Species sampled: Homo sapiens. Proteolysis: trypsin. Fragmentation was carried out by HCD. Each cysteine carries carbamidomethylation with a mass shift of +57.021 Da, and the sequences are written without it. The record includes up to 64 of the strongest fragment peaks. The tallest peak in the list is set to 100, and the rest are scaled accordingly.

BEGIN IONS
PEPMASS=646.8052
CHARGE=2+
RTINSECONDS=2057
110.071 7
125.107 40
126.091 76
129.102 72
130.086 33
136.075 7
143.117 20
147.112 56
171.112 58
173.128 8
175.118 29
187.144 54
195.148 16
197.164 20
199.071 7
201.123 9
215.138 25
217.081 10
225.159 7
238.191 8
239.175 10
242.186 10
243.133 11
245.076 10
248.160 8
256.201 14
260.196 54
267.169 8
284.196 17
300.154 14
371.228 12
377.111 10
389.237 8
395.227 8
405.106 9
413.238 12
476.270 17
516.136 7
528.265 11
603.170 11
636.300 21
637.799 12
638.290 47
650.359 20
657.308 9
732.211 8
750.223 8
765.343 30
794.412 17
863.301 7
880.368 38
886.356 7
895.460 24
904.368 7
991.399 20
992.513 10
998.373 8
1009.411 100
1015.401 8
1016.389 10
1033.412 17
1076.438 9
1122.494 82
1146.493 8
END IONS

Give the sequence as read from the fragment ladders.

The 2+ precursor at m/z 646.8052 corresponds to a neutral mass of 1291.596 Da.

y ions in order from the C-terminus, measured from water plus a proton (19.018):
y1 147.112: +128.094 = K
y2 260.196: +113.084 = L/I
y3 389.237: +129.041 = E
y4 476.270: +87.033 = S
y5 636.300: +160.030 = C(+57.02)
y6 765.343: +129.043 = E
y7 880.368: +115.025 = D
y8 1009.411: +129.043 = E
y9 1122.494: +113.083 = L/I
Whole peptide (MH+) minus the last y ion: 170.11 = tentatively A + V, or G + L/I, order unknown

b-ion series, N-terminus onward, starting at 1.007 (a proton):
b(n) 171.112: +170.105 = tentatively A + V, or G + L/I, order unknown
b(n) 284.196: +113.084 = L/I
b(n) 413.238: +129.042 = E
b(n) 528.265: +115.027 = D
b(n) 657.308: +129.043 = E
b(n) 904.368: +247.060 = tentatively C(+57.02) + S, order unknown
b(n) 1033.412: +129.044 = E
b(n) 1146.493: +113.081 = L/I
Delta (MH+ - H2O - last b): 128.10 = K

From these steps alone: (170.105 Da)LEDECSELK. L stands for leucine or isoleucine, which have the same mass.

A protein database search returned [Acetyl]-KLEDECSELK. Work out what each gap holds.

[Acetyl]-K accounts for the 170.105 gap (calc. 170.106).
The peptide's calculated mass is 1291.597 Da.

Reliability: 99%
Fragment matches:
- 147.112: y_1
- 260.196: y_2
- 389.237: y_3
- 476.270: y_4
- 636.300: y_5
- 765.343: y_6
- 880.368: y_7
- 1009.411: y_8
- 1122.494: y_9
- 171.112: b_1
- 284.196: b_2
- 413.238: b_3
- 528.265: b_4
- 657.308: b_5
- 904.368: b_7
- 1033.412: b_8
- 1146.493: b_9
- 129.102: y_1-H2O
- 130.086: y_1-NH3
- 242.186: y_2-H2O
- 371.228: y_3-H2O
- 991.399: y_8-H2O
- 267.169: b_2-NH3
- 395.227: b_3-H2O
- 886.356: b_7-H2O
- 1015.401: b_8-H2O
- 1016.389: b_8-NH3
- 143.117: a_1
- 256.201: a_2
- 637.799: precursor-H2O²⁺
- 638.290: precursor-NH3²⁺
- 199.071: int(SE-H2O)
- 215.138: int(LE-CO)
- 217.081: int(SE)
- 243.133: int(LE)
- 245.076: int(ED)
- 377.111: int(ECS)
- 405.106: int(DEC)